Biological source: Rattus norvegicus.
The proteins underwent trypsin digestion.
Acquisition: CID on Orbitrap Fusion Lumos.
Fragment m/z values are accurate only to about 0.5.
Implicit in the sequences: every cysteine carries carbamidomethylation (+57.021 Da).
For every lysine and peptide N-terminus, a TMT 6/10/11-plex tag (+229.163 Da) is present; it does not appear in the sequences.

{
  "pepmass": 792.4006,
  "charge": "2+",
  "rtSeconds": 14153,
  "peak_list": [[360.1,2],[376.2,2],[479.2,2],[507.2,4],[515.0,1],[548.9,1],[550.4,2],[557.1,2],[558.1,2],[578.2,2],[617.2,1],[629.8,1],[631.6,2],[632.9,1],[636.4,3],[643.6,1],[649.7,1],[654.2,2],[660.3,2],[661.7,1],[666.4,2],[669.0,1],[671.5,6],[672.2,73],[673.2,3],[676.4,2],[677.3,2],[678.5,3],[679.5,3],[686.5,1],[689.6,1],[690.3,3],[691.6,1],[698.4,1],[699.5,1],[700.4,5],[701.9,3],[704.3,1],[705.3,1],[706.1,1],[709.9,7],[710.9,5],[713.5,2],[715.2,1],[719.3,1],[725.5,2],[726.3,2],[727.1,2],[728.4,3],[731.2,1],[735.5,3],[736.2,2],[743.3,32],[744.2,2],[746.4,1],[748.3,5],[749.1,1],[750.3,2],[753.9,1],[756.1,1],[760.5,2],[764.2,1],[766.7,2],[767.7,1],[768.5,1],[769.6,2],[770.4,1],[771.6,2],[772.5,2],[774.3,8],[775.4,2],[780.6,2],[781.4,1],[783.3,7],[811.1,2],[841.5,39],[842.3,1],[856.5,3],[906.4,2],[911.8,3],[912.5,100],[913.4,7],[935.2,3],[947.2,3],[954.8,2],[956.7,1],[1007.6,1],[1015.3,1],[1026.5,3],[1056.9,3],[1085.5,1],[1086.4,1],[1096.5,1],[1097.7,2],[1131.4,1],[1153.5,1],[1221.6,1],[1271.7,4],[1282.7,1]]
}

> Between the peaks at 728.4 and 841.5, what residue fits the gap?
That is a gap of 113.1, so it matches leucine or isoleucine (L/I) (residue mass 113.1).

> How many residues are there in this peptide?
Number of residues: 12.

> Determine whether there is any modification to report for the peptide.
Yes. Modification entry: oxidation on M10.

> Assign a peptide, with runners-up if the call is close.
- AQELGLAPDM(ox)FF (98%)

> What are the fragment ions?
671.5 -> b4, 672.2 -> y5, 673.2 -> y5 isotope, 700.4 -> a5, 728.4 -> b5, 743.3 -> y6, 744.2 -> y6 isotope, 841.5 -> b6, 842.3 -> b6 isotope, 856.5 -> y7, 912.5 -> b7, 1026.5 -> y9, 1271.7 -> b10

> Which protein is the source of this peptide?
Alanine aminotransferase 1 (Gpt, P25409), residues 428 to 439; the same sequence is also encoded elsewhere (other genes: 1).

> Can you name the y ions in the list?
y5, y6, y7 and y9.

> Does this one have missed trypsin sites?
Zero.